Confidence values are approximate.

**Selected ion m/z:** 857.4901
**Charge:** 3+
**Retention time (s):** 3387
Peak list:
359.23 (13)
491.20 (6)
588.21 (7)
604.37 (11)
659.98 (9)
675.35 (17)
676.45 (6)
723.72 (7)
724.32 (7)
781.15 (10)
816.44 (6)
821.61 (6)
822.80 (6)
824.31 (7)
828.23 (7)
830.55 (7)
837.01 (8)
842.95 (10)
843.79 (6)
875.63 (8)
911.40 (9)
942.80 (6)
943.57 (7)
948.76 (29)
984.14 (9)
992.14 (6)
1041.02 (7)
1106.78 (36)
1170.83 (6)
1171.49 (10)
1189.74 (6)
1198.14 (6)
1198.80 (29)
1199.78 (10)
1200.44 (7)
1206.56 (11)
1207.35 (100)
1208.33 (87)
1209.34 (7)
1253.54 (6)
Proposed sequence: [TMTpro]-GEIAPLK[TMTpro]ENVSHVNDLAR (prob. 99%)
Mods: a TMTpro tag on the N-terminus and a TMTpro tag on K7
Elemental formula: C100[13C]14H190N28[15N]4O34
Matched intensity: 40%
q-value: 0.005
Residues whose order the peaks leave open: G1-E2, P5-K7, E8-N9, H12-V13, N14-D15, L16-A17
Explained peaks:
359.23,y3
588.21,y5
824.31,y7
911.40,y8
1253.54,y11
948.76,y14++
984.14,y15++
491.20,b2
604.37,b3
675.35,b4
781.15,b9++
830.55,b10++
992.14,b13++
1106.78,b15++
1198.80,b17++
821.61,b10-H2O++
1189.74,b17-H2O++
676.45,b4 M+1

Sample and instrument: Sample origin: Homo sapiens. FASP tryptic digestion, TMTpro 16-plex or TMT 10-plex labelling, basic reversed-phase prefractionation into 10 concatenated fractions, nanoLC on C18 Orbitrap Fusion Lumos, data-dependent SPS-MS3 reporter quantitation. For digestion, trypsin was used. Which instrument and fragmentation? Orbitrap Fusion Lumos and CID. The fragment scans are low resolution (about ±0.5 m/z).